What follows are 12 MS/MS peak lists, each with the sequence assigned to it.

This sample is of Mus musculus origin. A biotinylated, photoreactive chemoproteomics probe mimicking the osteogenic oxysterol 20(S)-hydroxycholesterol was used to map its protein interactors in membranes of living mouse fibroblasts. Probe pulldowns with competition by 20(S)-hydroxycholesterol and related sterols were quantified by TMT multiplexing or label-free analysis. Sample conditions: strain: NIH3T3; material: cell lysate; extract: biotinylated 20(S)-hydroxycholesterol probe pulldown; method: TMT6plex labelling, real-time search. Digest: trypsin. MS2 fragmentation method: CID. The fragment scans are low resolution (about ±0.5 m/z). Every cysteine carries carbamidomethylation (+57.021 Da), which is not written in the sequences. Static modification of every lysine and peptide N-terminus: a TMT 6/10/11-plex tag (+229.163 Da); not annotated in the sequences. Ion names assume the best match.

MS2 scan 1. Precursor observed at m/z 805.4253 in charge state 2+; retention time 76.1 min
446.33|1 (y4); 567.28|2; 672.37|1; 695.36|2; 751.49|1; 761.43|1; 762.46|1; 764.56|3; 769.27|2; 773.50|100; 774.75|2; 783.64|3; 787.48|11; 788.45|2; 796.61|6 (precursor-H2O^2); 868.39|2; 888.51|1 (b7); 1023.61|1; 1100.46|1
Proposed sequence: SGNVTTVM[+15.9949]ETIGR
Probability correct: 90%
Could also be: n/a
PTMs: oxidation on M8
Molecular formula: C63[13C]4H117N18[15N]O24S
Calculated monoisotopic mass: 1608.8344 Da
Observed mass: 1608.836 Da
Order taken from the database: S1-V7, M8-E9, T10-R13

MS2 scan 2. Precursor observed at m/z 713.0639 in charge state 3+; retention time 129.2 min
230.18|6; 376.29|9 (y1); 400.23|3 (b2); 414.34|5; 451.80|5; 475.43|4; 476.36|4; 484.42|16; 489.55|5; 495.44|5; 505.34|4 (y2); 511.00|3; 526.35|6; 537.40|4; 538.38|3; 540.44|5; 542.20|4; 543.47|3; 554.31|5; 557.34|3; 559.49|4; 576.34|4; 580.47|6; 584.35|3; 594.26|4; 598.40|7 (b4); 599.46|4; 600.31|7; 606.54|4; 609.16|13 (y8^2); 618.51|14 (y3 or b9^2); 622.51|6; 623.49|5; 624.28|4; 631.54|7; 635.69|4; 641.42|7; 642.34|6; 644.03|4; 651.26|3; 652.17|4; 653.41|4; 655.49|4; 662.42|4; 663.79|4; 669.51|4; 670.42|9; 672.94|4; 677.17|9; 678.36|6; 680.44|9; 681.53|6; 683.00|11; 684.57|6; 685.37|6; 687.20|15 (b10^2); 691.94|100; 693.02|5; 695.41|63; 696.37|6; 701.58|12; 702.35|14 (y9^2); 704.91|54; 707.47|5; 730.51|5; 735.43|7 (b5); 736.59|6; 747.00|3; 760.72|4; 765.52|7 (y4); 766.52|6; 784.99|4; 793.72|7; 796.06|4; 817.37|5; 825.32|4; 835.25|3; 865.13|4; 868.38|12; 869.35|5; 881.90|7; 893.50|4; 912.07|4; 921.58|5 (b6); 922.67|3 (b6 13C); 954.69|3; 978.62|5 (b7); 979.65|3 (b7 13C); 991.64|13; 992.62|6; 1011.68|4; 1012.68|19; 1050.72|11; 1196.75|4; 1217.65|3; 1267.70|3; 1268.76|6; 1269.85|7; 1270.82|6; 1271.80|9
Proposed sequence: AVVVHWGPCHFLEK
Probability correct: 99%
Could also be: n/a
PTMs: only the fixed ones
Molecular formula: C95[13C]8H155N23[15N]2O22S
Calculated monoisotopic mass: 2136.1708 Da
Observed mass: 2136.170 Da
Order taken from the database: A1-V2, P8-H10, F11-L12

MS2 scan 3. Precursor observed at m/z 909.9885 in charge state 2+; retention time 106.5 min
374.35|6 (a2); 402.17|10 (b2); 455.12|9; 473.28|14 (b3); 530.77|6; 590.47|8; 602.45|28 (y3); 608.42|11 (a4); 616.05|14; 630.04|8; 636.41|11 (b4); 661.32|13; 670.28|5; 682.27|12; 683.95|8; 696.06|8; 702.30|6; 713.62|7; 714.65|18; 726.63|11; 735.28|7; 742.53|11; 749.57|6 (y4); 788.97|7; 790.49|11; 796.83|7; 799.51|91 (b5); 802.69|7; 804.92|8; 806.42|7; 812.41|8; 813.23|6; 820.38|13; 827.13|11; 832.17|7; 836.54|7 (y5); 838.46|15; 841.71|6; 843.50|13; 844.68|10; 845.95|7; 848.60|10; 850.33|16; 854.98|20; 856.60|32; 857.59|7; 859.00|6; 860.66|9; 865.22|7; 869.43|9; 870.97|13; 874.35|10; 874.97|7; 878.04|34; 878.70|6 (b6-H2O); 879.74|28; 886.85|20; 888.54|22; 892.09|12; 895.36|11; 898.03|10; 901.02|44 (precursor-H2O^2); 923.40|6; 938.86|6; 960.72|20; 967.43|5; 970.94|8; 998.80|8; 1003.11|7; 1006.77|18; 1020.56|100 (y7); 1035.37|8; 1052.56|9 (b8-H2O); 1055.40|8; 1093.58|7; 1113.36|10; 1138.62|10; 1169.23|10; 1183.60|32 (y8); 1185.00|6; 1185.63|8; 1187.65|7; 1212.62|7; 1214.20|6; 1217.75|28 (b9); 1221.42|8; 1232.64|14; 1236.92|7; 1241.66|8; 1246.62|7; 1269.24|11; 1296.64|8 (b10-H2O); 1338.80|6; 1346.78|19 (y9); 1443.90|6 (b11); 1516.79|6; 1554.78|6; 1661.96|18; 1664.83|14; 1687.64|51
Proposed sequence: ATAYYPSSFPEK
Probability correct: 99%
Could also be: n/a
PTMs: only the fixed ones
Molecular formula: C80[13C]8H129N15[15N]2O24
Calculated monoisotopic mass: 1817.9605 Da
Observed mass: 1817.962 Da
Order taken from the database: A1-T2, P6-S7, P10-E11

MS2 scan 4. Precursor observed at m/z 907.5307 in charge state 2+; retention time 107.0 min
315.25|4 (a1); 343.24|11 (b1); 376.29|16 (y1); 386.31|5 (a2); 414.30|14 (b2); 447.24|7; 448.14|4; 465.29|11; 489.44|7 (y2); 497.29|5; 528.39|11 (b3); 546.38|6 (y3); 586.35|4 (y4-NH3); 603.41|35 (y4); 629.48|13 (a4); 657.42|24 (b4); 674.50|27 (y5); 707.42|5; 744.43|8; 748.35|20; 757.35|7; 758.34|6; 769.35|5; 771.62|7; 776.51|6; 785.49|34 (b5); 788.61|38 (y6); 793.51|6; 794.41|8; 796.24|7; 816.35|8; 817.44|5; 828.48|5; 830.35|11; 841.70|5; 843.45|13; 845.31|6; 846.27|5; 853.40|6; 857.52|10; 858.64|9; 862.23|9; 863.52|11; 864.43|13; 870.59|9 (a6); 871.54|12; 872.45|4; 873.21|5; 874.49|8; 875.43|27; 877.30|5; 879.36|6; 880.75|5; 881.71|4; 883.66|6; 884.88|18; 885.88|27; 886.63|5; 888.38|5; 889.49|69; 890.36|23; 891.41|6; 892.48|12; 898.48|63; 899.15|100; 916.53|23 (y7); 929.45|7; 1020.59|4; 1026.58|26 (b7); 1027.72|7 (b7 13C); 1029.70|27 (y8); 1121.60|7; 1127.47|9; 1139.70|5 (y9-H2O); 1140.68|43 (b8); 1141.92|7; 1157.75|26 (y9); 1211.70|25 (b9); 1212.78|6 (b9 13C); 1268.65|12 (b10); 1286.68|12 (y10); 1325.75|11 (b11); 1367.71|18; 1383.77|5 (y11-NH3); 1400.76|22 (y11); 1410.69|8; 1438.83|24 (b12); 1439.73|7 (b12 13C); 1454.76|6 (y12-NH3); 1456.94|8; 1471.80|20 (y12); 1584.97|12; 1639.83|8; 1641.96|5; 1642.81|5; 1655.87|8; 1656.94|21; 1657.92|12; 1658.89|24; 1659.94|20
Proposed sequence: LANEQIQNAGGLK
Probability correct: 99%
Could also be: n/a
PTMs: only the fixed ones
Molecular formula: C73[13C]8H138N20[15N]2O24
Calculated monoisotopic mass: 1813.0463 Da
Observed mass: 1813.047 Da
Order taken from the database: none

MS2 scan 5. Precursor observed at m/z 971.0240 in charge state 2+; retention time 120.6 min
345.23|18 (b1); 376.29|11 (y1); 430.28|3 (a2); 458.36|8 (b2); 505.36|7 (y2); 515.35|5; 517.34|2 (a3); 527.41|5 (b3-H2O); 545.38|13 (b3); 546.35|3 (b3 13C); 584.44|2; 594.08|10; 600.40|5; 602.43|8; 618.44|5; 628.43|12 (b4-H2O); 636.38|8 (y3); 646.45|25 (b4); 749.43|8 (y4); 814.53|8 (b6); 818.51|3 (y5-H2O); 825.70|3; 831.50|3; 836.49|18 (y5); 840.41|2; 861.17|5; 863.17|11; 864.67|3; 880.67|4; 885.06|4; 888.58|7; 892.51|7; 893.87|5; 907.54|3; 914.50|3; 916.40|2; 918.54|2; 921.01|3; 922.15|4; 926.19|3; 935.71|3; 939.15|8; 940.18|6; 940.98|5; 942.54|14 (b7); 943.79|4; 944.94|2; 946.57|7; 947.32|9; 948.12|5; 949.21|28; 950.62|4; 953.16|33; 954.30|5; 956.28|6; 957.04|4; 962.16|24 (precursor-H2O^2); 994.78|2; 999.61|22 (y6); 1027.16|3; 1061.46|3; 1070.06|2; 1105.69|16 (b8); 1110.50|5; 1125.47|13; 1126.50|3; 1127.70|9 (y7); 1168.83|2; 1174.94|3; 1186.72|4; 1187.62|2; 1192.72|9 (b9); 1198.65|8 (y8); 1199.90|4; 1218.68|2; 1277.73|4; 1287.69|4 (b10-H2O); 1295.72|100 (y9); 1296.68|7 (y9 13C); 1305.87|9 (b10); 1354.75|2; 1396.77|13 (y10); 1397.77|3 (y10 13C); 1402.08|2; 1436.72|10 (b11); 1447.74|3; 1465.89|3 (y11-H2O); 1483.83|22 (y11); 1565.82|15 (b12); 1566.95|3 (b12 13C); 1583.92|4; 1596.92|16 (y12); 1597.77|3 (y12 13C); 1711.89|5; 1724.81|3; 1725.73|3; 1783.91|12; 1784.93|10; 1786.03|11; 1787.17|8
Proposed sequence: DLSTPAQYSLMEK
Probability correct: 99%
Could also be: n/a
PTMs: only the fixed ones
Molecular formula: C80[13C]8H143N17[15N]2O27S
Calculated monoisotopic mass: 1940.0331 Da
Observed mass: 1940.033 Da
Order taken from the database: none

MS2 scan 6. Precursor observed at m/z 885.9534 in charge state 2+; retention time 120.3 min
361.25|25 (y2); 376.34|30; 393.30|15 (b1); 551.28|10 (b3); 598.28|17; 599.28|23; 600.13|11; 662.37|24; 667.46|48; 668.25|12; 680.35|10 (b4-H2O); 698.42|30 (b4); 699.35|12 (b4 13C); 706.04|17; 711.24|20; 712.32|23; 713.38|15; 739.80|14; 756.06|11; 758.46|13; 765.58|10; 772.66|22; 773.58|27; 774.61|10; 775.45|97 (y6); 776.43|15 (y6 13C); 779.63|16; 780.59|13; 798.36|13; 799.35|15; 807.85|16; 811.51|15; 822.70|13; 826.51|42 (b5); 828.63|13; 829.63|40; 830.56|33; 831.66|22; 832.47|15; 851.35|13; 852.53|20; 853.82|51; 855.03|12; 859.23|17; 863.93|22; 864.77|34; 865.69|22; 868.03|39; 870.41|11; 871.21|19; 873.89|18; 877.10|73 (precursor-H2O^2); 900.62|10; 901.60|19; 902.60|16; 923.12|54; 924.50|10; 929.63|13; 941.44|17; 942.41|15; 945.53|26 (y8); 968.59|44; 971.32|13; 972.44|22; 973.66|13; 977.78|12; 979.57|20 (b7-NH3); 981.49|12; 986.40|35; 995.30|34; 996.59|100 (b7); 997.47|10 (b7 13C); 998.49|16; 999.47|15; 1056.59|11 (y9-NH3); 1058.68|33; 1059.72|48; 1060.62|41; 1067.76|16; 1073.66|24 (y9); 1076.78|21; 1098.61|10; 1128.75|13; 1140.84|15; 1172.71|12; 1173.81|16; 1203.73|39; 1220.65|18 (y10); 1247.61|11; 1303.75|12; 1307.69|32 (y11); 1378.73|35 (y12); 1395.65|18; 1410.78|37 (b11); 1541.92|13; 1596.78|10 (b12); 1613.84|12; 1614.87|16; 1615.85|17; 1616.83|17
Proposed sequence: YASFQGIPSTEWR
Probability correct: 99%
Could also be: n/a
PTMs: only the fixed ones
Molecular formula: C79[13C]4H120N19[15N]O23
Calculated monoisotopic mass: 1769.8940 Da
Observed mass: 1769.892 Da
Order taken from the database: G6-I7, P8-E11

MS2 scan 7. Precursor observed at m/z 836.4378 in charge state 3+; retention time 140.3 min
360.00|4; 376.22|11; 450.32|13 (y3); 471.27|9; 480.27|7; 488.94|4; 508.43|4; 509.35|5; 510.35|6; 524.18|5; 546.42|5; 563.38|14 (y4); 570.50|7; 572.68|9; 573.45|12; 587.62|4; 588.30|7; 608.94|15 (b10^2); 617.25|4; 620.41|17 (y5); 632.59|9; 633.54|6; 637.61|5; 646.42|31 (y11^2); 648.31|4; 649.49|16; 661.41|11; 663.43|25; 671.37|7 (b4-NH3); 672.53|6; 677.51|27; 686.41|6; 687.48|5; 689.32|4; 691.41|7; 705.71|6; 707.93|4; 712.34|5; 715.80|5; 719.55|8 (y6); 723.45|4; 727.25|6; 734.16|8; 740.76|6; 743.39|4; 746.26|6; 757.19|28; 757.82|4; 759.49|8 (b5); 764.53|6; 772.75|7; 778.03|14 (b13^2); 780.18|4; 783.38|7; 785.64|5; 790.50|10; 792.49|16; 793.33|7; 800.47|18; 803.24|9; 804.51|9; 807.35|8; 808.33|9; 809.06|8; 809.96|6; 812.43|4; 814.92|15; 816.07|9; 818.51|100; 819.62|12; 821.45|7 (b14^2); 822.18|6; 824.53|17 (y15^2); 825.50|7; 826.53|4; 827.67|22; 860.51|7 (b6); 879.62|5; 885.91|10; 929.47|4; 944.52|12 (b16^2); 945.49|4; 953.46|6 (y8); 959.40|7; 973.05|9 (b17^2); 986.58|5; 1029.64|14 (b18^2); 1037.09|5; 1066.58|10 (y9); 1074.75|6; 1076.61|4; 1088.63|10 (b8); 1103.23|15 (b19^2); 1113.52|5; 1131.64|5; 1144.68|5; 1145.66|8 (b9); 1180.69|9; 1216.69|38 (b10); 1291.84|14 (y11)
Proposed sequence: MQAQATVEGAPQLSM[+15.9949]VGLFQR
Probability correct: 99%
Could also be: n/a
PTMs: oxidation on M15
Molecular formula: C105[13C]4H180N29[15N]O33S2
Calculated monoisotopic mass: 2506.2875 Da
Observed mass: 2506.292 Da
Order taken from the database: M1-A5, V7-E8, P11-Q12, Q20-R21

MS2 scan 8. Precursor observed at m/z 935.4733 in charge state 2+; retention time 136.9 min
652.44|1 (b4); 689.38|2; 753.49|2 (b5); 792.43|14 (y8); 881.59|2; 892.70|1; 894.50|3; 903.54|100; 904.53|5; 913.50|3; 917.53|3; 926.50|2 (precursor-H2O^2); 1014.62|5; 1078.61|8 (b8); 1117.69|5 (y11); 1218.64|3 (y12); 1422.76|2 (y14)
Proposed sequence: AM[+15.9949]GFTPLDMGSLASAR
Probability correct: 90%
Could also be: n/a
PTMs: oxidation on M2
Molecular formula: C77[13C]4H133N20[15N]O25S2
Calculated monoisotopic mass: 1868.9327 Da
Observed mass: 1868.932 Da
Order taken from the database: A1-M2, G3-F4, P6-D8, M9-R16

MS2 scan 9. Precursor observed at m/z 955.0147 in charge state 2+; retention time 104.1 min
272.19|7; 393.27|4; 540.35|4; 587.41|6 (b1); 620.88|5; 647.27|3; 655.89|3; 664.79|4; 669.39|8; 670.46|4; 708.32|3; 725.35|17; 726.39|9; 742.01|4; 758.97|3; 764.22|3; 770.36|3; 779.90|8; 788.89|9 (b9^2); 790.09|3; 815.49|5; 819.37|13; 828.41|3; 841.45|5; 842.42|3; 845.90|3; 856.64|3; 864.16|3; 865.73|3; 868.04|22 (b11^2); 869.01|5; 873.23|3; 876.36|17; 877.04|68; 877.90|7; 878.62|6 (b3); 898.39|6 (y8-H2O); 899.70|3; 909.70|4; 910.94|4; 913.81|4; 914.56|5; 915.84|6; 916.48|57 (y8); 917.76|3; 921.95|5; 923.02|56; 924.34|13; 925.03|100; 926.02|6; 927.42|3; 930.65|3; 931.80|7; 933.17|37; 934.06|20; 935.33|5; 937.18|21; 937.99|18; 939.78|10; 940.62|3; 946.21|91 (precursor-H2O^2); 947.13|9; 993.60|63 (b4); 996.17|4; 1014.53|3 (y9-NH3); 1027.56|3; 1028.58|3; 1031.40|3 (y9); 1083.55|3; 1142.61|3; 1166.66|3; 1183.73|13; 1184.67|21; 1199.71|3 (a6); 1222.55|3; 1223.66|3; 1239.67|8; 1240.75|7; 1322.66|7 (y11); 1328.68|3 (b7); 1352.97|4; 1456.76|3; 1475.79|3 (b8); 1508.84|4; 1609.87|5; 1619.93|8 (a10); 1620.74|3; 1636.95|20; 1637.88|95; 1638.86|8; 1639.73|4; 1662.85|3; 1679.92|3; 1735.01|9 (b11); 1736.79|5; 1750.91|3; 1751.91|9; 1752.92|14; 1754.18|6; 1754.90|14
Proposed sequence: KQYDSFTFTASR
Probability correct: 90%
Could also be: YFETAVSRPGLGEPR at M+1, probability 5%
The evidence is split between these peptides.
PTMs: only the fixed ones
Molecular formula: C81[13C]8H135N19[15N]2O25
Calculated monoisotopic mass: 1908.0147 Da
Observed mass: 1908.015 Da
Order taken from the database: Q2-Y3, S5-T7, A10-S11

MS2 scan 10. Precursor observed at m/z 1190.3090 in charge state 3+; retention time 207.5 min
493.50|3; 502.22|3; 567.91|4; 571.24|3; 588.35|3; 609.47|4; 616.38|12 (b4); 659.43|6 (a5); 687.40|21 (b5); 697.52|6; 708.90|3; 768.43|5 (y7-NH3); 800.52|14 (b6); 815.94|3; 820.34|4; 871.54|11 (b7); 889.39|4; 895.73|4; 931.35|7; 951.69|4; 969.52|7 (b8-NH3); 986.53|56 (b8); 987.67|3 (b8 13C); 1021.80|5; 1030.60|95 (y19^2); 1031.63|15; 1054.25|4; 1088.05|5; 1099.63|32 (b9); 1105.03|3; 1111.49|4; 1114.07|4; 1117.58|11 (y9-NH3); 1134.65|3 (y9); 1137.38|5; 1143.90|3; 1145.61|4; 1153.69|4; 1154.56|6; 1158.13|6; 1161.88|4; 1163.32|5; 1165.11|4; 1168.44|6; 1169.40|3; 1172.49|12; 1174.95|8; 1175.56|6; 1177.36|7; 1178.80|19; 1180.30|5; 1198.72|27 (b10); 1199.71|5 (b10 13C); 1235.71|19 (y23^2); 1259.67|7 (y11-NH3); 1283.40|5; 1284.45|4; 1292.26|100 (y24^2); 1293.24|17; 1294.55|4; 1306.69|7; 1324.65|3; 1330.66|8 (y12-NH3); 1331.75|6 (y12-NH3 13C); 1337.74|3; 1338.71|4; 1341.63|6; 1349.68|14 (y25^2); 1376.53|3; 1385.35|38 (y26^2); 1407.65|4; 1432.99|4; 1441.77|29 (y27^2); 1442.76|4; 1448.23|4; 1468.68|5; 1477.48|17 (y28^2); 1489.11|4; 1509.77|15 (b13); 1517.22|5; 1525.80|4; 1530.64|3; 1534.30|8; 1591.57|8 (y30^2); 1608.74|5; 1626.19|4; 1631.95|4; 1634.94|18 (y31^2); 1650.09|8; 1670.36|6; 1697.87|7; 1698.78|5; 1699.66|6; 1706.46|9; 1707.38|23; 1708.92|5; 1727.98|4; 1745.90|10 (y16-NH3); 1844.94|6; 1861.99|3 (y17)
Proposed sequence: ASNNALADLVPVDVVVNTSLAAAWYSGVNRPR
Probability correct: 99%
Could also be: n/a
PTMs: only the fixed ones
Molecular formula: C155[13C]4H255N44[15N]O48
Calculated monoisotopic mass: 3567.9001 Da
Observed mass: 3567.905 Da
Order taken from the database: P11-D13, V16-A23, W24-R32

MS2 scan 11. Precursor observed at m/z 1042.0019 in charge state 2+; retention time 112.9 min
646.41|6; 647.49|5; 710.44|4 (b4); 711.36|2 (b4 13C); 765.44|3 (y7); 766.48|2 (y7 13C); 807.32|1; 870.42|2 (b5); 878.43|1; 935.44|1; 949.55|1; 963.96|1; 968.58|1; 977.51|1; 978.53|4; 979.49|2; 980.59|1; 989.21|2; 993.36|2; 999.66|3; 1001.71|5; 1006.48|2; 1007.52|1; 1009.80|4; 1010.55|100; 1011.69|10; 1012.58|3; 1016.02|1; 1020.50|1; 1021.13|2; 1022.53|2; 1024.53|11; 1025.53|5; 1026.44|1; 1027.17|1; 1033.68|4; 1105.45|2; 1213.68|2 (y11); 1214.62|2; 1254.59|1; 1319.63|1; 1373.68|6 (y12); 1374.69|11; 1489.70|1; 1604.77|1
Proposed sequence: FM[+15.9949]ADCPHTIGVEFGTR
Probability correct: 90%
Could also be: n/a
PTMs: oxidation on M2
Molecular formula: C88[13C]4H140N23[15N]O27S2
Calculated monoisotopic mass: 2081.9866 Da
Observed mass: 2081.989 Da
Order taken from the database: F1-D4, P6-I9, G10-R16

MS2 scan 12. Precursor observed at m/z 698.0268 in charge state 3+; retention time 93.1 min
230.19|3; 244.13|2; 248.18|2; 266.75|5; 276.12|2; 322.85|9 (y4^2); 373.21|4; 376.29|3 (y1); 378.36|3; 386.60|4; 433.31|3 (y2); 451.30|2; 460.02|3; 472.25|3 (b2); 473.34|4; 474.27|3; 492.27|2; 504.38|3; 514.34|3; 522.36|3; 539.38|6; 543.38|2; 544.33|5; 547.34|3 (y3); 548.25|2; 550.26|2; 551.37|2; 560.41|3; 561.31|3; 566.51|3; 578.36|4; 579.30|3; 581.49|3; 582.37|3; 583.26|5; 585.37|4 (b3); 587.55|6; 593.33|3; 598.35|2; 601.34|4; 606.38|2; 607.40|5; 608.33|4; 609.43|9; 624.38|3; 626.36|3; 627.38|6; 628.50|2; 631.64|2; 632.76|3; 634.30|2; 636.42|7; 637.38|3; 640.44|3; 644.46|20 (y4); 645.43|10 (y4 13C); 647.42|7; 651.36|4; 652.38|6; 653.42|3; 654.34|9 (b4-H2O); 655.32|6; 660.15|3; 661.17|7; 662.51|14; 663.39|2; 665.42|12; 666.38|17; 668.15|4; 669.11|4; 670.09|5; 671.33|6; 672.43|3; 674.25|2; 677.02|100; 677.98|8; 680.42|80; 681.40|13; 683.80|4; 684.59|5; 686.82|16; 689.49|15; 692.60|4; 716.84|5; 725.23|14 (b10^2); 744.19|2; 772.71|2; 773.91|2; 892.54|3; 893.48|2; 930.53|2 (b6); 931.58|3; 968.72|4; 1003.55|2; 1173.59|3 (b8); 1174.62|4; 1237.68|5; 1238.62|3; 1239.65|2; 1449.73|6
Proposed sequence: EILSEENEM[+15.9949]QPNGK
Probability correct: 90%
Could also be: n/a
PTMs: oxidation on M9
Molecular formula: C82[13C]8H148N20[15N]2O32S
Calculated monoisotopic mass: 2091.0560 Da
Observed mass: 2091.059 Da
Order taken from the database: E1-I2, S4-E6, N7-E8, M9-Q10